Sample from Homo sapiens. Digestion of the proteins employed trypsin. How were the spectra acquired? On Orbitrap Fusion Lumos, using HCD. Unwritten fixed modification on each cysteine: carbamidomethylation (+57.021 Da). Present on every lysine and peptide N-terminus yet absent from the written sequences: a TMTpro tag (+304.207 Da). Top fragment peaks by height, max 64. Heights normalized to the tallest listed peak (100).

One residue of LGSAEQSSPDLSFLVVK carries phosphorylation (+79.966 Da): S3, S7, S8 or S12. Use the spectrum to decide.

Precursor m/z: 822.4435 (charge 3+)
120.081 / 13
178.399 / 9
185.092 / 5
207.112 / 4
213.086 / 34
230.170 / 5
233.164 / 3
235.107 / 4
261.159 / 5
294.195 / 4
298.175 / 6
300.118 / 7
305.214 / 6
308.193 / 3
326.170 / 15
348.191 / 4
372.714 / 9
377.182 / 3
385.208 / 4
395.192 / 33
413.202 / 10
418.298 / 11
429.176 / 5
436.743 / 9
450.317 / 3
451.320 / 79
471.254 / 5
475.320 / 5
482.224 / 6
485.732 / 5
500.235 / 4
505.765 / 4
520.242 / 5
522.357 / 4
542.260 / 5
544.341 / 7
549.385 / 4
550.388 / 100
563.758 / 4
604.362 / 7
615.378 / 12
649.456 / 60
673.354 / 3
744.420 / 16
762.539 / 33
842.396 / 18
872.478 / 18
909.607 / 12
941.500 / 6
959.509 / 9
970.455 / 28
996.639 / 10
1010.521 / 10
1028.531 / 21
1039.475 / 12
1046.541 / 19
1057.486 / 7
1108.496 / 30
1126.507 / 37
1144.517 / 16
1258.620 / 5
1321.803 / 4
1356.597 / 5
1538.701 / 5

Modification at S3 explains b_5 at 842.396 and b_6 at 970.455; modification at S7 does not. Modification at S3 explains b_5 at 842.396, b_6 at 970.455 and b_7 at 1057.486; modification at S8 does not. With the modification on S3 there is a fit to b_5 at 842.396, b_6 at 970.455 and b_8 at 1144.517; with it on S12 there is not. The peptide is LGS[Phospho]AEQSSPDLSFLVVK, with the modification on S3.

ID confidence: almost certain
Marked peaks: y_2 550.39, y_1 451.32, y_3 649.46, b_8-H2O 1126.51, PD internal 213.09, y_4 762.54, b_6 970.46, b_8-H3PO4 1046.54, b_6-H3PO4 872.48, b_5 842.40, b_8 1144.52, b_5-H3PO4 744.42, PDL internal 326.17, imm F 120.08, y_5 909.61, b_7-H2O 1039.48, b_4-H3PO4 615.38, b_1 418.30, y_6 996.64, SPDL internal 413.20, b_7-H3PO4 959.51, y_8-NH3++ 604.36, SPD internal 300.12, b_7 1057.49, b_3-H3PO4 544.34, cleaved tag 305.21, b_10 1356.60, b_10-H3PO4 1258.62, FL internal 261.16, b_12-H2O 1538.70, b_2 475.32, SP internal 185.09, LSF internal 348.19, y_9 1321.80, SF-CO internal 207.11, SF internal 235.11, FL-CO internal 233.16, PDLSFL internal 673.35